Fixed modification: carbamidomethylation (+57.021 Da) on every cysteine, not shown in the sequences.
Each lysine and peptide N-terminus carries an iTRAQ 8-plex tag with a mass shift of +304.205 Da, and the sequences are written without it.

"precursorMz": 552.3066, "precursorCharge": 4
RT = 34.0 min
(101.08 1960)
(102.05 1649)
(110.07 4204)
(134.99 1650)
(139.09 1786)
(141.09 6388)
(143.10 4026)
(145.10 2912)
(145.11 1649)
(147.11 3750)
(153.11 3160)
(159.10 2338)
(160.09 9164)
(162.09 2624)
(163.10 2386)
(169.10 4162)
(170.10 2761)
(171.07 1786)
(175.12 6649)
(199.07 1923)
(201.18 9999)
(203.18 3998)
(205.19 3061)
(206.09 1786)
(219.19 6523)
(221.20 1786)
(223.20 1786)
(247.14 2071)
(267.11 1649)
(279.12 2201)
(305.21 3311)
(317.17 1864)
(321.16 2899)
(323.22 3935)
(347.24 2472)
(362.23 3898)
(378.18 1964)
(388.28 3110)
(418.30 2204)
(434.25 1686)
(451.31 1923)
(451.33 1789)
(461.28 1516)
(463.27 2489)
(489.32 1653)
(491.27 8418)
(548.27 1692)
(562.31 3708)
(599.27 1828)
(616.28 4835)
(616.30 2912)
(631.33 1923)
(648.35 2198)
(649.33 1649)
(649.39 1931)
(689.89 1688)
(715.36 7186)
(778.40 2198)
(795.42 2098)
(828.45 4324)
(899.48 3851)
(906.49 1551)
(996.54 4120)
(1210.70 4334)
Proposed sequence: GEASEKPAIVFMYR
Estimated confidence: 0.99
Modified residues: only the fixed ones
Monoisotopic mass: 2205.2077 Da
Matched intensity: 31%
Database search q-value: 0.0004
Protein: Inactive tyrosine-protein kinase PEAK1 (Peak1, Q69Z38)
Order not fixed by the main ion series: G1-E2, S4-E5, F11-Y13
Assigned peaks:
491.27,b2
715.36,y5
175.12,y1
616.28,y4
1210.70,b6
828.45,y6
996.54,y8
899.48,y7
562.31,b3
321.16,y2-NH3
778.40,b5
649.39,internal SEK
631.33,b4-H2O
599.27,y4-NH3
689.89,b8^2+
102.05,imm. E

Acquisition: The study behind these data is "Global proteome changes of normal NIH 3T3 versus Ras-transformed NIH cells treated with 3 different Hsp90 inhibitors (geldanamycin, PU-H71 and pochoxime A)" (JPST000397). Material from Mus musculus was analysed. Experimental condition: material: cultured fibroblast cells; time: 24 h treatment; medium: DMEM with 10% fetal bovine serum; mixed in run: normal NIH-3T3 and Ras-transformed NIH-3T3 cells treated with vehicle (DMSO), geldanamycin, PU-H71 or pochoxime A. Protein cleavage by trypsin. Measured on TripleTOF 5600.